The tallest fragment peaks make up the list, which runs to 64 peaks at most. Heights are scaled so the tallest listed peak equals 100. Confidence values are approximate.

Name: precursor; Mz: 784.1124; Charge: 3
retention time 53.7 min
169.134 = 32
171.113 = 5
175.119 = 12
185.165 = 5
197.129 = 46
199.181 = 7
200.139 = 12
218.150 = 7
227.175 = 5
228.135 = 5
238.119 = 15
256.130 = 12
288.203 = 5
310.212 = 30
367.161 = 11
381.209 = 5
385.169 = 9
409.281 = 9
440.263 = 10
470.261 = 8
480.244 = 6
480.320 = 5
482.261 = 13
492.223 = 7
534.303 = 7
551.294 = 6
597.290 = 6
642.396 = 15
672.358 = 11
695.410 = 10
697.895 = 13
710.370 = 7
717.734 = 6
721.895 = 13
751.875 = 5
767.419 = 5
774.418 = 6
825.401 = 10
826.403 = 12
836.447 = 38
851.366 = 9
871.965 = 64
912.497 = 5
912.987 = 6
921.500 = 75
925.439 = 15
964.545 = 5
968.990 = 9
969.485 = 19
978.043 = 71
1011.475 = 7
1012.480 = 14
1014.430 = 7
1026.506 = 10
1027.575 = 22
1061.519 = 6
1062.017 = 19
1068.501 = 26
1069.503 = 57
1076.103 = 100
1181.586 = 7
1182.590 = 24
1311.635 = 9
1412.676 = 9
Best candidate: AKPVIVATQVLESMVSAPRPTR (0.90)
Modifications: none
Formula: C103H180N30O30S
Theoretical neutral mass: 2349.3202 Da
Share of listed intensity explained: 56%
Cleavages seen: 10 of 21
From protein: Pyruvate kinase (pykA, Q0RH54)
Position in protein: 271-292
Order not shown by the fragments: A1-K2, T8-Q9, L11-E12, S13-T21
Assigned peaks: 175.119 is y1; 551.294 is y10²⁺; 672.358 is y12²⁺; 721.895 is y13²⁺; 836.447 is y15²⁺; 871.965 is y16²⁺; 921.500 is y17²⁺; 978.043 is y18²⁺; 1027.575 is y19²⁺; 1076.103 is y20²⁺; 717.734 is y20³⁺; 200.139 is b2; 767.419 is y7-NH3; 912.497 is y17-H2O²⁺; 912.987 is y17-NH3²⁺; 169.134 is int PV-CO; 171.113 is int VA; 197.129 is int PV; 228.135 is int QV; 310.212 is int PVI; 409.281 is int PVIV; 470.261 is int QVLE; 480.320 is int PVIVA
Another precursor seems to contribute: GPTELGWDLDTYAK, 2+, precursor 783.38. Ions: 218.150 is y2; 256.130 is b3; 385.169 is b4; 482.261 is y4; 597.290 is y5; 710.370 is y6; 825.401 is y7; 1011.475 is y8; 1068.501 is y9; 1181.586 is y10

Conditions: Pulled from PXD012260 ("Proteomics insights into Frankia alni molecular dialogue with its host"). Species of origin: Frankia alni ACN14a. Sample details: strain: ACN14a. The sample was digested using trypsin. Instrument of acquisition: Q Exactive.